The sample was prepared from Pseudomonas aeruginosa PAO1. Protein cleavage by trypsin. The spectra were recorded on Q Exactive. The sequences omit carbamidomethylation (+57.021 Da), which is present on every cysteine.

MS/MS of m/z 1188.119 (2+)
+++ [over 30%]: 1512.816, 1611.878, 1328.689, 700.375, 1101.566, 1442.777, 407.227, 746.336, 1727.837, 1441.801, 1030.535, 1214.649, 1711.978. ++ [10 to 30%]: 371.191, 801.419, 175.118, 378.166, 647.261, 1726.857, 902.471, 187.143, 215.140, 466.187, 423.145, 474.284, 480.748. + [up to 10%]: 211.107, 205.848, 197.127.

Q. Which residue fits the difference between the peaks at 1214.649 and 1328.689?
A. It works out to 114.040, which fits asparagine (N) (residue mass 114.043).

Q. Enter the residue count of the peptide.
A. It contains 21 residues.

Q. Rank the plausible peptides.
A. TLGDDYVVALNLAQTTPEWLR
Est. probability: 99%
Runners-up: none found

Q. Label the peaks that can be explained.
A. 175.12 [y1]; 187.14 [a2]; 197.13 [b2-H2O]; 215.14 [b2]; 378.17 [int(DYV)]; 474.28 [y3]; 647.26 [b6-H2O]; 700.38 [y5]; 746.34 [b7-H2O]; 801.42 [y6]; 902.47 [y7]; 1030.54 [y8]; 1101.57 [y9]; 1214.65 [y10]; 1328.69 [y11]; 1512.82 [y13]; 1611.88 [y14]

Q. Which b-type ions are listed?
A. b2.

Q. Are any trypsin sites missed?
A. No missed cleavages.

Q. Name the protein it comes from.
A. Protein translocase subunit SecD (secD, Q9HXI1), residues 95 to 115.